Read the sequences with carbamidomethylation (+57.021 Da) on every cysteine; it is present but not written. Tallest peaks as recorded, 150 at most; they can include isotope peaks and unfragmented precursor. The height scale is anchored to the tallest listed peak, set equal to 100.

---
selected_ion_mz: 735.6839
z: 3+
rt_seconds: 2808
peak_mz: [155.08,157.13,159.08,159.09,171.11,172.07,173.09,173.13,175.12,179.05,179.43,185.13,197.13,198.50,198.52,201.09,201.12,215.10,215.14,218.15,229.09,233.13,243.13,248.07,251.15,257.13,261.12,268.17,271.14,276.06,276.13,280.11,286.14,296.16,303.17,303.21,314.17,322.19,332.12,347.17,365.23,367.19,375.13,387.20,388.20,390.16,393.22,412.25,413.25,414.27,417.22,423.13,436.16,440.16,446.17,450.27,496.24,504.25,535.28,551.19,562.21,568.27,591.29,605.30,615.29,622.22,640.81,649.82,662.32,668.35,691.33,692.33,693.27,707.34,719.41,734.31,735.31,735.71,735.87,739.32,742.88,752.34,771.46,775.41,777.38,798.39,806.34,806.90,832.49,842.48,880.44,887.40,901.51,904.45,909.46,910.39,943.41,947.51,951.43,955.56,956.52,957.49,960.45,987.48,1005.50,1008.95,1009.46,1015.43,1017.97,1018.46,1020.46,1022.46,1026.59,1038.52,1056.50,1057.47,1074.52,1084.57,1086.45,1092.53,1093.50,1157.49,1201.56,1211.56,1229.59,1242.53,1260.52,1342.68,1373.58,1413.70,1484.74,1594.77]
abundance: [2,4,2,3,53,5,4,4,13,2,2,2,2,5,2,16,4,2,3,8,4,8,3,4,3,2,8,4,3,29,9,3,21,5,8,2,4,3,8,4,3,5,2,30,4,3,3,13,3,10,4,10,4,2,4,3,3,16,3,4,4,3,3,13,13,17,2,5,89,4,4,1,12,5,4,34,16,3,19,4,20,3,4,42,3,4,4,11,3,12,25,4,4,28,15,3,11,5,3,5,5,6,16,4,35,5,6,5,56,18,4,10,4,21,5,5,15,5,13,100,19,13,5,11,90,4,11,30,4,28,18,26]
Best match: AVDCFQAALHSTELGTSNQR [99%]
Elemental formula: C91H145N29O33S
Calculated mass: 2204.0280 Da
Precursor mass error: +0.8 ppm
Matched intensity: 63%
Bonds covered: 17 of 19
Source protein: Peroxisomal targeting signal receptor (SMACR_00490, A0A8S8ZX72)
Location: 477-496
Observed mass: 2204.030 Da
Order not shown by the fragments: A1-V2, N18-Q19
Fragment annotation: int AL-28 = 157.13 | int GT = 159.08 | b2 = 171.11 | y1 = 175.12 | int AL = 185.13 | int VD = 215.10 | int EL-28 = 215.14 | int EL = 243.13 | int DC-28 = 248.07 | int LH = 251.15 | int QAA = 271.14 | int DC = 276.06 | int FQ = 276.13 | b3 = 286.14 | int ALH = 322.19 | int FQA = 347.17 | int VDC = 375.13 | int AALH = 393.22 | y3 = 417.22 | int DCF = 423.13 | int CFQ = 436.16 | b4 = 446.17 | y4 = 504.25 | int DCFQ = 551.19 | y5 = 605.30 | y11(2+) = 615.29 | y6 = 662.32 | y13(2+) = 707.34 | y14(2+) = 742.88 | y7 = 775.41 | y15-17(2+) = 798.39 | y15(2+) = 806.90 | y16(2+) = 880.44 | y8 = 904.45 | b18-17(2+) = 943.41 | y17(2+) = 960.45 | y9-18 = 987.48 | y9 = 1005.50 | y18-18(2+) = 1008.95 | y18-17(2+) = 1009.46 | y18(2+) = 1017.97 | y18(2+)+i = 1018.46 | y10-18 = 1074.52 | y10 = 1092.53 | y11-18 = 1211.56 | y11 = 1229.59 | y12 = 1342.68 | y13 = 1413.70 | y14 = 1484.74 | y15-18 = 1594.77

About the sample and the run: The sample material stems from Sordaria macrospora. The sample: strain: R19027 (wild type); genotype: wild type; genome: PRJNA391581; material: mycelium; time: 7 days; medium: BMM liquid medium; method: trypsin digestion, pH 8. Proteins were digested with trypsin.